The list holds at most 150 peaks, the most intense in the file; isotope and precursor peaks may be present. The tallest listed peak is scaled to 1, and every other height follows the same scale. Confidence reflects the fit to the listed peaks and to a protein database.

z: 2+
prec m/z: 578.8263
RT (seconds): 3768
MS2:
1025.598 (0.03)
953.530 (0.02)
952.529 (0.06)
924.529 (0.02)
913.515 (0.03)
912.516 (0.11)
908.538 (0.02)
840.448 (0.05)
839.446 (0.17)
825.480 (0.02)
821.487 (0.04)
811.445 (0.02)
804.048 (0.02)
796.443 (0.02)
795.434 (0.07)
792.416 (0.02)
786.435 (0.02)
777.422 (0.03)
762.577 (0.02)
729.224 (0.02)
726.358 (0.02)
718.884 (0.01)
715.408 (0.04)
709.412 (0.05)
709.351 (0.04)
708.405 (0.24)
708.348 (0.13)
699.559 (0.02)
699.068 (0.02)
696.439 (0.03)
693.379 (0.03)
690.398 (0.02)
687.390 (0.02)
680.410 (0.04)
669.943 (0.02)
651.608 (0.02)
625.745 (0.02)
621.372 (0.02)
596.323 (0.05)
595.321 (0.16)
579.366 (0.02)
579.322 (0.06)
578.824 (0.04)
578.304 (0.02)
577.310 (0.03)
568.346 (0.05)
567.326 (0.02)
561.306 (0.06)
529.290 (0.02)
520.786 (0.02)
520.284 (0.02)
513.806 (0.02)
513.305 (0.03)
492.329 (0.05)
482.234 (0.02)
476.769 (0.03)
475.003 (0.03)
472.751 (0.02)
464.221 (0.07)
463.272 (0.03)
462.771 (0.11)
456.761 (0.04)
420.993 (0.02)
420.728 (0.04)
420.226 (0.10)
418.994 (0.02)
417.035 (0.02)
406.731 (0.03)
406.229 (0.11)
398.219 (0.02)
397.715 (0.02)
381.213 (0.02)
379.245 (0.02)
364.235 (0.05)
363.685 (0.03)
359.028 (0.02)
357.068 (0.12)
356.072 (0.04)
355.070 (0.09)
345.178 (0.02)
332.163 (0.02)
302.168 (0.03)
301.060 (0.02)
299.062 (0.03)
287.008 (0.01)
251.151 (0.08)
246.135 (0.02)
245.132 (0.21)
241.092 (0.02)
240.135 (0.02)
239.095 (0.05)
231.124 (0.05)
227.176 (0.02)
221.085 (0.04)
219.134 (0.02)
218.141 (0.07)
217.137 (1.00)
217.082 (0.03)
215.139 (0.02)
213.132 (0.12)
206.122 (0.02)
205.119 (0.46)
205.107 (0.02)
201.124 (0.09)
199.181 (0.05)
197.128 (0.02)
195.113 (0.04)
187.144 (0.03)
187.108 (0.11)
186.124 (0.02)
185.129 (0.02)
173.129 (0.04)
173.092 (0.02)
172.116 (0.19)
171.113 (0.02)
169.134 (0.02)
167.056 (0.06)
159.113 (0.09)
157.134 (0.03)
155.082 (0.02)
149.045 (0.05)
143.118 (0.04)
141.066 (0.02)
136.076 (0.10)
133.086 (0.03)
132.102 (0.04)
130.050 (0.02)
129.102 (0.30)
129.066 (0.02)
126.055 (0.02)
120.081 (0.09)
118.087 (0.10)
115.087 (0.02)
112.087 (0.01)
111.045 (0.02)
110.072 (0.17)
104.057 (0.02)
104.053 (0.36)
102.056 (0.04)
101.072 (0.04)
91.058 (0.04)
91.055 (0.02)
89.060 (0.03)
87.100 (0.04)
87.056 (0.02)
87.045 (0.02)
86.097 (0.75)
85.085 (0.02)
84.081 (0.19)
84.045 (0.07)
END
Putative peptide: MLSEKHLISV
Est. probability: 0.99
Could also be: nothing close
Calculated mass: 1155.6322 Da
Intensity explained: 58%
Backbone bonds with an ion: 9 of 9
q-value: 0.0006
Protein: SH3KBP1-binding protein 1 (SHKBP1, Q8TBC3)
Position in protein: 437-446
Species: Homo sapiens
Neutral mass: 1155.638 Da
Annotation: 84.05 is imm(E-H2O); 84.08 is imm(K-NH3); 85.09 is imm(K-NH3) M+1; 86.10 is imm(L/I); 87.10 is imm(L/I) M+1; 102.06 is imm(E); 104.05 is imm(M); 110.07 is imm(H); 118.09 is y(1); 173.13 is int. LS-CO; 187.11 is y(2)-H2O; 199.18 is int. LI-CO; 201.12 is int. LS; 205.12 is y(2); 206.12 is y(2) M+1; 217.08 is int. SE; 217.14 is a(2); 218.14 is a(2) M+1; 227.18 is int. LI; 245.13 is b(2); 246.14 is b(2) M+1; 251.15 is int. HL; 332.16 is b(3); 345.18 is int. SEK; 363.69 is b(6)++; 364.24 is int. HLI; 379.25 is int. KHL; 420.23 is b(7)++; 420.73 is b(7)++ M+1; 456.76 is y(8)++; 476.77 is b(8)++; 482.23 is int. SEKH; 492.33 is int. KHLI; 513.31 is y(9)++; 513.81 is y(9)++ M+1; 520.28 is b(9)++; 520.79 is b(9)++ M+1; 568.35 is y(5); 578.82 is p++; 579.32 is p++ M+1; 696.44 is y(6); 708.35 is b(6)-H2O; 709.35 is b(6)-H2O M+1; 726.36 is b(6); 811.45 is a(7); 825.48 is y(7); 839.45 is b(7); 840.45 is b(7) M+1; 912.52 is y(8); 913.52 is y(8) M+1; 924.53 is a(8); 952.53 is b(8); 953.53 is b(8) M+1; 1025.60 is y(9)

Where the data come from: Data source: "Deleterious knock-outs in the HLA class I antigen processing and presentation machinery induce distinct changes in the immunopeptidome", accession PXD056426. The sample derives from Homo sapiens. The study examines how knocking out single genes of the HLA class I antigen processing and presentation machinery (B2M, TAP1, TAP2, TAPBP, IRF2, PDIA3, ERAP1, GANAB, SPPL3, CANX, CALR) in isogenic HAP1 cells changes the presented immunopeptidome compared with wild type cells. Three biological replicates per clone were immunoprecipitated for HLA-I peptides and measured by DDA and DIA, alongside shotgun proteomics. The sample: strain: HAP1; material: cultured cells; extract: HLA class I immunopeptides (W6/32 immunoprecipitation). Proteolytic digestion was not part of the sample preparation. Measured on Q Exactive HF (HCD).